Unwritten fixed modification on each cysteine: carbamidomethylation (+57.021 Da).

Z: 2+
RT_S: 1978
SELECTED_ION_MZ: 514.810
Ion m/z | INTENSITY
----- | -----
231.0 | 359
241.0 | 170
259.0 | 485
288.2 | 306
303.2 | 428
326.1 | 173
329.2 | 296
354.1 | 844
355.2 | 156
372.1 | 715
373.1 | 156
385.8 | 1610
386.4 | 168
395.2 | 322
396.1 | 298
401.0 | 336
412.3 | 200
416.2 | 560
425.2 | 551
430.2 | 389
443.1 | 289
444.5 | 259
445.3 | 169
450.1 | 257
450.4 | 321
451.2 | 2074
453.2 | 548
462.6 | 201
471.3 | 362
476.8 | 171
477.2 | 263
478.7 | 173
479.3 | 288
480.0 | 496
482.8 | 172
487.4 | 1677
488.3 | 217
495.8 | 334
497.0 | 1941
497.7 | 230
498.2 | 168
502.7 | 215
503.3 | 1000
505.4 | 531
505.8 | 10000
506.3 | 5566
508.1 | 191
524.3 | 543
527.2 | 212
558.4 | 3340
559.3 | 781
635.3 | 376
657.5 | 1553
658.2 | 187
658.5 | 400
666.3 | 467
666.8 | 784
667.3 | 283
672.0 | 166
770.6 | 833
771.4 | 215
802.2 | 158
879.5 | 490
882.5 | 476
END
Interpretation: EELVAAIRK [0.99]
Mods: none; Molecular formula: C45H81N13O14; Intensity explained: 53%; Measured neutral mass: 1027.605 Da; Stretches of unproven order: R8-K9
Labelled peaks:
231.0,a2
259.0,b2
303.2,y2
354.1,b3-H2O
355.2,b3-H2O iso1
372.1,b3
373.1,b3 iso1
385.8,y7²⁺
416.2,y3
453.2,b4-H2O
471.3,b4
487.4,y4
488.3,y4 iso1
505.8,precursor-H2O²⁺
524.3,b5-H2O
558.4,y5
559.3,y5 iso1
657.5,y6
770.6,y7
771.4,y7 iso1

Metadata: Sample: Arabidopsis thaliana. Conditions of this sample: strain: Col-0; material: seedlings; time: 12 days growth; extract: Strep-Tactin affinity purification of TST-AGO1 complexes. Digestion of the proteins employed trypsin. Measured on Orbitrap Fusion (CID). MS2 resolution: low (0.5 m/z tolerance).